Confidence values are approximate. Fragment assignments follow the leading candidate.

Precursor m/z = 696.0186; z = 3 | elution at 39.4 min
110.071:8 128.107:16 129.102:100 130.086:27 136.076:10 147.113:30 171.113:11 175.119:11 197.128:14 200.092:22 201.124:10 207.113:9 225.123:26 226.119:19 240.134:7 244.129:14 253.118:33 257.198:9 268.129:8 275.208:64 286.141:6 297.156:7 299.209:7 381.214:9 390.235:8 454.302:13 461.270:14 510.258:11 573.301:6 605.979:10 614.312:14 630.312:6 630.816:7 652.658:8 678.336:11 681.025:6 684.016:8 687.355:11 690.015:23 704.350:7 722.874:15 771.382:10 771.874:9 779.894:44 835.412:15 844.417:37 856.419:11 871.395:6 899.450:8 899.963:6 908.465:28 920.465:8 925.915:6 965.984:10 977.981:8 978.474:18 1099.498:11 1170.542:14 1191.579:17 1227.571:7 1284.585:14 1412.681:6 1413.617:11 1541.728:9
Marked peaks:
  147.113 y1 +K
  275.208 y2 +K
  390.235 y3 +D
  461.270 y4 +A
  573.301 y10++
  630.816 y11++ +D
  687.355 y12++ +L
  722.874 y13++ +A
  779.894 y14++ +N
  844.417 y15++ +E
  908.465 y16++ +K
  605.979 y16+++
  965.984 y17++ +D
  129.102 y1-H2O
  130.086 y1-NH3
  257.198 y2-H2O
  771.382 y14-NH3++
  835.412 y15-H2O++
  253.118 b2-H2O
  381.214 b3-H2O
  510.258 b4-H2O
  704.350 b12-H2O++
  128.107 a1
  690.015 precursor-H2O+++
  244.129 internal DK
Putative IDs:
1. (ac)-LDKENALDRAEQAEADKK (0.50)
2. (ac)-LDKENAIDRAEQAEADKK (0.50)
Leucine and isoleucine cannot be told apart here.

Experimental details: Organism of origin: Homo sapiens. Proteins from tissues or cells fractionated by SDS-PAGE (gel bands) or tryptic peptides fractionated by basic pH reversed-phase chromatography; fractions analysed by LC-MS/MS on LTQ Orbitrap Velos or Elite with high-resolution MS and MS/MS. Recorded for this sample: clinical group: histologically normal; time: adult; material: prostate; extract: SDS-PAGE gel protein fractionation; method: gel fractionation, LTQ Orbitrap Elite; fraction: 17. The digest was prepared with trypsin. The fragmentation method was HCD.